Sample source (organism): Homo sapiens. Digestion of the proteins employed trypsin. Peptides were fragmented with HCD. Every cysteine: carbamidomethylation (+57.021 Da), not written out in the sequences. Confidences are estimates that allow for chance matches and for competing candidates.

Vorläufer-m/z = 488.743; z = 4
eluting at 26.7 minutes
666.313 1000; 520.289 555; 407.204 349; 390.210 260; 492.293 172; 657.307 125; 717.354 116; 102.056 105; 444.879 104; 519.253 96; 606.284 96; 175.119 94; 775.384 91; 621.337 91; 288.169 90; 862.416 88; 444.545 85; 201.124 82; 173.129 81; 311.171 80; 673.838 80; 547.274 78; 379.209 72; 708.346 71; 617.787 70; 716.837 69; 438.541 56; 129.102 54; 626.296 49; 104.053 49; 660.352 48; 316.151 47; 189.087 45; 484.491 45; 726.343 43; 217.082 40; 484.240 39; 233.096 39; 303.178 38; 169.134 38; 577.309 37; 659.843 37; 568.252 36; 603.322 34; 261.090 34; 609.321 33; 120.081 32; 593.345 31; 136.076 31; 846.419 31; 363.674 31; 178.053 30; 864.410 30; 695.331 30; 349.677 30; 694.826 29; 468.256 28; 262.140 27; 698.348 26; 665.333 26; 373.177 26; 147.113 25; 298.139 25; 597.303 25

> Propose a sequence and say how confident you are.
RSYLTPVRDEESESQR (very high)

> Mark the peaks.
666.313 [y11++]; 520.289 [b4]; 407.204 [b3]; 390.210 [y3]; 492.293 [a4]; 657.307 [y11-H2O++]; 717.354 [b12++]; 102.056 [immonium E]; 444.879 [y11+++ 13C]; 519.253 [y4]; 606.284 [y5]; 175.119 [y1]; 621.337 [b5]; 444.545 [y11+++]; 311.171 [b5++]; 673.838 [b11++]; 379.209 [a3]; 708.346 [b12-H2O++]; 617.787 [y10++]; 716.837 [y12++]; 189.087 [int ES-CO]; 484.491 [precursor-H2O++++ 13C]; 726.343 [int PVRDEE]; 217.082 [int ES]; 484.240 [precursor-H2O++++]; 303.178 [y2]; 568.252 [y9++]; 603.322 [b5-H2O]; 609.321 [b10++]; 593.345 [a5]; 136.076 [immonium Y]; 468.256 [int PVRD]; 597.303 [int PVRDE]